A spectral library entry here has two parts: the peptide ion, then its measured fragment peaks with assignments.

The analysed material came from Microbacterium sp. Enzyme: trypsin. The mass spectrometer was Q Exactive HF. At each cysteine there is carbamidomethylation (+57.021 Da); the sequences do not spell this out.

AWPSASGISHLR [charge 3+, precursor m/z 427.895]
m/z: 99.056 Int.: 76
m/z: 110.072 Int.: 13 imm. H
m/z: 120.081 Int.: 15
m/z: 129.102 Int.: 10
m/z: 132.081 Int.: 61
m/z: 136.076 Int.: 12
m/z: 143.118 Int.: 21
m/z: 157.097 Int.: 34
m/z: 159.077 Int.: 17
m/z: 159.091 Int.: 15 imm. W
m/z: 167.081 Int.: 31
m/z: 169.133 Int.: 37
m/z: 175.119 Int.: 75 y1
m/z: 185.092 Int.: 40
m/z: 187.087 Int.: 100
m/z: 230.129 Int.: 50 a2
m/z: 258.123 Int.: 18 b2
m/z: 288.201 Int.: 12 y2
m/z: 512.295 Int.: 18 y4
m/z: 650.724 Int.: 11
m/z: 682.403 Int.: 11 y6
m/z: 769.429 Int.: 34 y7
m/z: 840.475 Int.: 12 y8
m/z: 927.503 Int.: 41 y9
ID confidence: firm, 99%

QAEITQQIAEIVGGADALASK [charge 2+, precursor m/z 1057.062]
m/z: 147.113 Int.: 10 y1
m/z: 155.082 Int.: 14
m/z: 172.108 Int.: 13 a2
m/z: 182.093 Int.: 16 b2-H2O
m/z: 183.076 Int.: 16 b2-NH3
m/z: 197.129 Int.: 13 internal IT-H2O
m/z: 200.103 Int.: 54 b2
m/z: 201.087 Int.: 11 internal AE
m/z: 215.139 Int.: 9 internal IT
m/z: 230.113 Int.: 20 internal TQ
m/z: 234.145 Int.: 32 y2
m/z: 257.124 Int.: 15 internal QQ
m/z: 305.182 Int.: 42 y3
m/z: 311.135 Int.: 23 b3-H2O
m/z: 312.117 Int.: 20 b3-NH3
m/z: 314.170 Int.: 11 internal AEI
m/z: 329.145 Int.: 93 b3
m/z: 358.171 Int.: 25 internal TQQ
m/z: 397.209 Int.: 22
m/z: 418.265 Int.: 21 y4
m/z: 424.219 Int.: 24 b4-H2O
m/z: 425.204 Int.: 23 b4-NH3
m/z: 442.231 Int.: 26 b4
m/z: 471.260 Int.: 15 internal ITQQ
m/z: 489.304 Int.: 30 y5
m/z: 508.239 Int.: 26
m/z: 525.266 Int.: 16 b5-H2O
m/z: 526.251 Int.: 29 b5-NH3
m/z: 543.280 Int.: 13 b5
m/z: 604.332 Int.: 17 y6
m/z: 636.300 Int.: 11
m/z: 653.325 Int.: 15 b6-H2O
m/z: 654.308 Int.: 14 b6-NH3
m/z: 671.338 Int.: 23 b6
m/z: 713.360 Int.: 8
m/z: 732.392 Int.: 23 y8
m/z: 781.377 Int.: 11 b7-H2O
m/z: 782.368 Int.: 32 b7-NH3
m/z: 783.361 Int.: 12
m/z: 784.407 Int.: 11
m/z: 789.411 Int.: 91 y9
m/z: 799.393 Int.: 16 b7
m/z: 888.479 Int.: 57 y10
m/z: 894.466 Int.: 9 b8-H2O
m/z: 895.459 Int.: 22 b8-NH3
m/z: 912.476 Int.: 12 b8
m/z: 1001.561 Int.: 31 y11
m/z: 1112.566 Int.: 10 b10
m/z: 1113.574 Int.: 15 y12-NH3
m/z: 1130.603 Int.: 30 y12
m/z: 1131.606 Int.: 31 y12 13C
m/z: 1201.645 Int.: 78 y13
m/z: 1202.646 Int.: 100 y13 13C
m/z: 1314.727 Int.: 31 y14
m/z: 1315.728 Int.: 53
m/z: 1425.778 Int.: 12
m/z: 1426.755 Int.: 17
m/z: 1442.780 Int.: 12 y15
m/z: 1443.787 Int.: 31
m/z: 1554.825 Int.: 13
m/z: 1571.845 Int.: 18
m/z: 1671.908 Int.: 14 y17
m/z: 1672.896 Int.: 50
m/z: 1786.002 Int.: 11
ID confidence: firm, 99%

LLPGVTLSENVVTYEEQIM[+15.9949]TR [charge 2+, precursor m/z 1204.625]
m/z: 172.108 Int.: 10
m/z: 175.120 Int.: 14 y1
m/z: 199.182 Int.: 12 a2
m/z: 226.156 Int.: 47
m/z: 227.176 Int.: 13 b2
m/z: 236.833 Int.: 9
m/z: 254.150 Int.: 100 internal PGV
m/z: 276.168 Int.: 9 y2
m/z: 337.188 Int.: 52
m/z: 355.199 Int.: 45 internal PGVT
m/z: 367.239 Int.: 10
m/z: 423.203 Int.: 11 y3
m/z: 450.272 Int.: 14
m/z: 468.282 Int.: 14 internal PGVTL
m/z: 793.391 Int.: 14 y6
m/z: 858.444 Int.: 10
m/z: 897.473 Int.: 38
m/z: 922.437 Int.: 30 y7
m/z: 996.542 Int.: 15
m/z: 1085.501 Int.: 16 y8
m/z: 1122.544 Int.: 35 y9-CH4SO
m/z: 1186.542 Int.: 63 y9
m/z: 1221.610 Int.: 13 y10-CH4SO
m/z: 1222.622 Int.: 46
m/z: 1285.616 Int.: 59 y10
m/z: 1286.601 Int.: 69
m/z: 1385.692 Int.: 13
m/z: 1435.731 Int.: 12
m/z: 1498.714 Int.: 14 y12
m/z: 1499.733 Int.: 32
m/z: 1628.767 Int.: 18
m/z: 1650.803 Int.: 18 y14-CH4SO
m/z: 1651.803 Int.: 42
m/z: 1714.816 Int.: 36 y14
m/z: 1715.796 Int.: 66
m/z: 1764.855 Int.: 13
m/z: 1828.877 Int.: 12
m/z: 1865.932 Int.: 14
m/z: 1929.934 Int.: 43
ID confidence: firm, 99%

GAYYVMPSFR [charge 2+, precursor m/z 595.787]
m/z: 86.097 Int.: 51
m/z: 110.072 Int.: 21
m/z: 120.081 Int.: 8 imm. F
m/z: 129.103 Int.: 6
m/z: 136.076 Int.: 100 imm. Y
m/z: 162.206 Int.: 5
m/z: 175.119 Int.: 6 y1
m/z: 185.166 Int.: 18
m/z: 292.129 Int.: 7 b3
m/z: 299.140 Int.: 9
m/z: 302.531 Int.: 9
m/z: 506.276 Int.: 20 y4
m/z: 637.311 Int.: 20 y5
m/z: 736.382 Int.: 33 y6
m/z: 899.451 Int.: 18 y7
ID confidence: firm, 99%